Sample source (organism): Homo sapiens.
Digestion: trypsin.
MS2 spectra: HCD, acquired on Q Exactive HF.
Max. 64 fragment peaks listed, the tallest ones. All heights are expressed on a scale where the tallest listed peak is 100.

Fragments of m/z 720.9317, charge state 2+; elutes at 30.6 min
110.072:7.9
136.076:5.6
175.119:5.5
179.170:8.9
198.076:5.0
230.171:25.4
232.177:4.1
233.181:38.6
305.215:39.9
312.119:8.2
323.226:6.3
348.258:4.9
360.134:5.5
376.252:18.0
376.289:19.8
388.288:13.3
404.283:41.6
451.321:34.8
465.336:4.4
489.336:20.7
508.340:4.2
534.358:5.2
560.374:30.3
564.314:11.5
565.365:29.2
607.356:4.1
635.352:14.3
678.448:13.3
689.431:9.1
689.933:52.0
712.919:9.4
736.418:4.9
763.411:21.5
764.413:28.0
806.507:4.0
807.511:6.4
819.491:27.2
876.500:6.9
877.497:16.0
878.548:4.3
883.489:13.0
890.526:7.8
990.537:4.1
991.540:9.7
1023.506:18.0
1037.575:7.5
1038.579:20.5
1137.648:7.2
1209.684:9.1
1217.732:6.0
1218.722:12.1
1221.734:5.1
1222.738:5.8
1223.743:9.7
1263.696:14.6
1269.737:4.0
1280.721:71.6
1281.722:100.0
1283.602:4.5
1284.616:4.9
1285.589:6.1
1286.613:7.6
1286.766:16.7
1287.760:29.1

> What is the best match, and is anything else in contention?
(+304.21)-VC(+57.02)AQINK(+304.21)
Est. probability: 99%

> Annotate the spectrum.
305.22 whole tag | 360.13 int C(+57.02)AQ | 376.29 a1 | 404.28 b1 | 451.32 y1 | 564.31 b2 | 565.37 y2 | 607.36 a3 | 635.35 b3 | 678.45 y3 | 763.41 b4 | 806.51 y4 | 876.50 b5 | 990.54 b6 | 1037.58 y6

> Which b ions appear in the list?
b1, b2, b3, b4, b5 and b6.

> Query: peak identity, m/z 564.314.
The ion at m/z 564.314 is b2, corresponding to the first 2 residues (VC), charge 1+.

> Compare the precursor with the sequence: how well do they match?
Theoretical m/z 720.9281; mass error +5.1 ppm.